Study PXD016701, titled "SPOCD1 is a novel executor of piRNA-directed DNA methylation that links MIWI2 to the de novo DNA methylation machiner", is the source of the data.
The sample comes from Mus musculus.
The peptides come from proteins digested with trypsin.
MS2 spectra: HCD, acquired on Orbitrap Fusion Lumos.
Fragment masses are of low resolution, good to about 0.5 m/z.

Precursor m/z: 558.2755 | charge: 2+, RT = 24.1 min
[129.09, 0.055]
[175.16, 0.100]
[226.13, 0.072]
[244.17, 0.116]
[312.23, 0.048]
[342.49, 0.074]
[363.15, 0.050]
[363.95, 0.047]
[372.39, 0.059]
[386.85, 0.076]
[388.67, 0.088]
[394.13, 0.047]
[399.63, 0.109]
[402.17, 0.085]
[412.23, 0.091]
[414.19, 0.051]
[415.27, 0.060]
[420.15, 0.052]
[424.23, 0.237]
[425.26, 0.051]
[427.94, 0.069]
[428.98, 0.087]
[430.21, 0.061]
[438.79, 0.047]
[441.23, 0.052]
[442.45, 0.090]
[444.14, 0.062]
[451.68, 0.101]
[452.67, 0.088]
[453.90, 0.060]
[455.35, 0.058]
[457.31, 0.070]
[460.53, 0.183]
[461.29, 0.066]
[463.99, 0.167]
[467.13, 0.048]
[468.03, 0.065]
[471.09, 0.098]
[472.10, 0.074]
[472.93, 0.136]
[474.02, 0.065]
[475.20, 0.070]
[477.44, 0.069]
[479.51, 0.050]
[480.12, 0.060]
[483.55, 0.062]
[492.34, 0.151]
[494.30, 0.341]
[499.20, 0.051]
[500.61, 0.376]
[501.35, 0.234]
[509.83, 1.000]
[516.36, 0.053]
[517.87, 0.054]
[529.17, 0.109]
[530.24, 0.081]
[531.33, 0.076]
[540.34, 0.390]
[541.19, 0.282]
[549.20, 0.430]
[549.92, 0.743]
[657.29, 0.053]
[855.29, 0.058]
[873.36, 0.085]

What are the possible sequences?
1. QNTDKGNNPK	90%

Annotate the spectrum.
- y2, 244.17
- y5, 529.17
- y6, 657.29
- y8, 873.36
- y9 2+, 494.30
- y1-H2O, 129.09
- b4-H2O, 441.23
- precursor-H2O 2+, 549.20